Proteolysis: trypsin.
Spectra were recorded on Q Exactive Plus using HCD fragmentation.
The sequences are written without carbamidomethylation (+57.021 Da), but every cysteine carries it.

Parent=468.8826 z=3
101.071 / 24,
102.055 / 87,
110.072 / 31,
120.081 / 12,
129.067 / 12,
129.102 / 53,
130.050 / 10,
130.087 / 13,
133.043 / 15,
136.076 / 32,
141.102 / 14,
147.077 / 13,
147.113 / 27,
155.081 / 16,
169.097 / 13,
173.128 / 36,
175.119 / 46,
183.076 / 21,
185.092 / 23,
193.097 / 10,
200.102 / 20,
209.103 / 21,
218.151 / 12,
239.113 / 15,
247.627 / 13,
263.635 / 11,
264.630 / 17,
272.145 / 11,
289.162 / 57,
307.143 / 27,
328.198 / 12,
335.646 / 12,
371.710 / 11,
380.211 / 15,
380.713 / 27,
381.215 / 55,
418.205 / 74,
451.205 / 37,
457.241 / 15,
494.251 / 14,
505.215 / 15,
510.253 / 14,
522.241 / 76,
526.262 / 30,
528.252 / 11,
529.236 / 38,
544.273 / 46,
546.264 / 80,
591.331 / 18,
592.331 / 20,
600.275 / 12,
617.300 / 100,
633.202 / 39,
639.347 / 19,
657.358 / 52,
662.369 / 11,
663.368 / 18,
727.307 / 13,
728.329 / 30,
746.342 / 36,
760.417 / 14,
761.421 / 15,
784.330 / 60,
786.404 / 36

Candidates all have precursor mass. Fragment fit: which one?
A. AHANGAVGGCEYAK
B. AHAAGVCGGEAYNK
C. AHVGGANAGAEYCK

Chosen: A (AHANGAVGGCEYAK). In terms of matched b and y ions, the counts are 10 for A, 2 for B and 5 for C.

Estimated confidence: confident
Ions assigned: 102.055 [imm E], 522.241 [b6], 784.330 [y7], 381.215 [y3], 129.102 [y1-H2O], 451.205 [b5], 136.076 [imm Y], 110.072 [imm H], 147.113 [y1], 209.103 [b2], 133.043 [imm C(cam)], 505.215 [b6-NH3], 494.251 [a6], 510.253 [y4], 130.087 [y1-NH3], 727.307 [y6], 218.151 [y2], 335.646 [y5++]